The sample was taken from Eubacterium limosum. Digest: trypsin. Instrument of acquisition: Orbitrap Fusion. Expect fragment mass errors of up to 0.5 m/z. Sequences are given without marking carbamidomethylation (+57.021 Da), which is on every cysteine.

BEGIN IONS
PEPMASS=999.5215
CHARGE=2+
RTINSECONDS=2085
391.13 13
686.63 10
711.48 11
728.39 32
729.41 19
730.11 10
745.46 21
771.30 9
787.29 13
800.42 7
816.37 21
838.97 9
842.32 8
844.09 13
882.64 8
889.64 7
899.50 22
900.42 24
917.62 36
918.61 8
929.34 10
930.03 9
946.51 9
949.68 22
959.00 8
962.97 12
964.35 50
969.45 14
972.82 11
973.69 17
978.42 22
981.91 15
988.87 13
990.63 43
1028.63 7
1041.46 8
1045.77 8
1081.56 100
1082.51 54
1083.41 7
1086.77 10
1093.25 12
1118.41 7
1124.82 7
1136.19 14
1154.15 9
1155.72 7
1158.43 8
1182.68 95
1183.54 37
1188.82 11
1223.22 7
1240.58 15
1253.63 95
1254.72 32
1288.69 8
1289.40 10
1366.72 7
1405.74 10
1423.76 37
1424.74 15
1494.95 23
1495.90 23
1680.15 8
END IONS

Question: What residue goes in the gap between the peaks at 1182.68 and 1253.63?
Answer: The spacing comes out at 70.95. That corresponds to alanine (A), residue mass 71.04.

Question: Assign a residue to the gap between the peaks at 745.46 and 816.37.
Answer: The peaks are 70.91 apart, matching alanine (A) with residue mass 71.04.

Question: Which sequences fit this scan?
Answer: YNLIAGIATPAAMSAYAATK (very high, 99%)

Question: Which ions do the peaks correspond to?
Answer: y11 = 1081.56, y12 = 1182.68, y13 = 1253.63, y11 iso1 = 1082.51, parent-H2O++ = 990.63, y12 iso1 = 1183.54, y15 = 1423.76, b9 = 917.62, y13 iso1 = 1254.72, b7-NH3 = 728.39, b9-NH3 = 900.42, b9-H2O = 899.50, b8 = 816.37, b7 = 745.46, b7-NH3 iso1 = 729.41, y15 iso1 = 1424.74, b3 = 391.13, y7 = 711.48, y15-H2O = 1405.74, b9 iso1 = 918.61, y8 = 842.32, y14 = 1366.72, a9 = 889.64

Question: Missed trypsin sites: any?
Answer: None present.